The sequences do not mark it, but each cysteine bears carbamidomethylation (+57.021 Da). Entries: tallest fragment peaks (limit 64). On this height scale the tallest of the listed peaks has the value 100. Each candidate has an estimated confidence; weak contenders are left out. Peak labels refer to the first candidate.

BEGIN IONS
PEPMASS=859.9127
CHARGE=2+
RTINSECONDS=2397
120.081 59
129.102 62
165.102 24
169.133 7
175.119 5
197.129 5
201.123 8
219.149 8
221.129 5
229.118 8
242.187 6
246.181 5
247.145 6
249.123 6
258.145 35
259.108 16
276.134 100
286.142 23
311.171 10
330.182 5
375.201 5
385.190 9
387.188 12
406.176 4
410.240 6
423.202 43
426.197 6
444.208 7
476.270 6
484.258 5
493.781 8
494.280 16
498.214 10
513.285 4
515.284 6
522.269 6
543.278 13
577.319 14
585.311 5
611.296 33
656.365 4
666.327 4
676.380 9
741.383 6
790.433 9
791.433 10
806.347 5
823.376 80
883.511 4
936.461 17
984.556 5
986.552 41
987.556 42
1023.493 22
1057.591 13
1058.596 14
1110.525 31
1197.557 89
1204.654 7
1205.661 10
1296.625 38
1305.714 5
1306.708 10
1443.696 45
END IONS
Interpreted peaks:
ion	m/z
F immonium	120.081
y1	175.119
int(SL)	201.123
int(FV-CO)	219.149
int(DI)	229.118
int(FV)	247.145
b2-NH3	259.108
b2	276.134
int(QFV)	375.201
b3-NH3	406.176
b3	423.202
y3	498.214
b4	522.269
y4	611.296
y6-NH3	806.347
y6	823.376
y7	936.461
y8	1023.493
y9	1110.525
y10	1197.557
y11	1296.625
y12	1443.696
Assignment: FQFVSSSLPDICYR
Assignment confidence: 0.99
Modifications: only the fixed ones; Chemical formula: C78H115N19O23S; Precursor mass error: -1.5 ppm; Backbone bonds with an ion: 10 of 13; From protein: CCHC-type zinc finger nucleic acid binding protein (CNBP, P62633); Protein positions: 43-56; Neutral mass: 1717.811 Da

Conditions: The sample was sourced from Homo sapiens. Conditions of this sample: run type: fraction series; strain: Hep3B; material: cells; health: hepatocellular carcinoma; method: Q Exactive, data-dependent LC-MS/MS; fraction: fraction 14. Fragmentation type: HCD.